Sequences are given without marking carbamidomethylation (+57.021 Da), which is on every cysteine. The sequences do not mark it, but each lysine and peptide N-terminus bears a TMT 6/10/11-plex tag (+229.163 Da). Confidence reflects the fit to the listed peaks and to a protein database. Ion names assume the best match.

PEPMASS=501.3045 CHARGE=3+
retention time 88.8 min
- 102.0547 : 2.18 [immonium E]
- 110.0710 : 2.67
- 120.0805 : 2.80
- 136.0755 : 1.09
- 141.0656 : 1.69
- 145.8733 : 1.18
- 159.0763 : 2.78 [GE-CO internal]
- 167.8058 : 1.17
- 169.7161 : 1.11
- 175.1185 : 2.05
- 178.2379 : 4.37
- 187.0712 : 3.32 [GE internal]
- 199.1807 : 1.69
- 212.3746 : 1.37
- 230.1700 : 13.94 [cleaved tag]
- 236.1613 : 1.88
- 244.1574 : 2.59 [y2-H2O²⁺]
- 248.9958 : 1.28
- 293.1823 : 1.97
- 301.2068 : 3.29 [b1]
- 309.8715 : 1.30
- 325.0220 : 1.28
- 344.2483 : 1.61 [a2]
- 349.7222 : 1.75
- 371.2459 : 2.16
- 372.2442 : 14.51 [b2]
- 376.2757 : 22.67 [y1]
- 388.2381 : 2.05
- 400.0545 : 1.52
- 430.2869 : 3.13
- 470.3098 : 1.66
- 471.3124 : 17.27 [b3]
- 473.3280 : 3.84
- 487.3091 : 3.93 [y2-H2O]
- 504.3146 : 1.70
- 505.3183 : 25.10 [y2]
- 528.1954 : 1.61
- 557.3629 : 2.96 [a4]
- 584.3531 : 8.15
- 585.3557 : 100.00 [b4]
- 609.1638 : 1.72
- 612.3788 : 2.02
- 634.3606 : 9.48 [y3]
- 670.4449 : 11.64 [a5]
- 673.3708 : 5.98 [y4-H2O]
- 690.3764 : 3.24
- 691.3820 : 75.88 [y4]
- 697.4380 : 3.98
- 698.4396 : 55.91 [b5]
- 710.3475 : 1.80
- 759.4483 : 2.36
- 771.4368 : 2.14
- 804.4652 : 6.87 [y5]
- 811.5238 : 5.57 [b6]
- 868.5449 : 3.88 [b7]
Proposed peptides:
1) AAVNLLGEEK [99%]
Modified residues: only the fixed ones
Elemental formula: C61[13C]8H118N14[15N]2O20
Theoretical neutral mass: 1500.8917 Da
Error: -0.0 ppm
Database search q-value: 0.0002
Protein: Receptor expression-enhancing protein (REEP5, A0ABI7Z4J3)
Protein's organism: Felis catus
Observed mass: 1500.892 Da

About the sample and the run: Organism(s): Felis catus. Conditions of this sample: material: kidney medulla. Enzyme: trypsin. For these measurements the instrument was Orbitrap Fusion Lumos.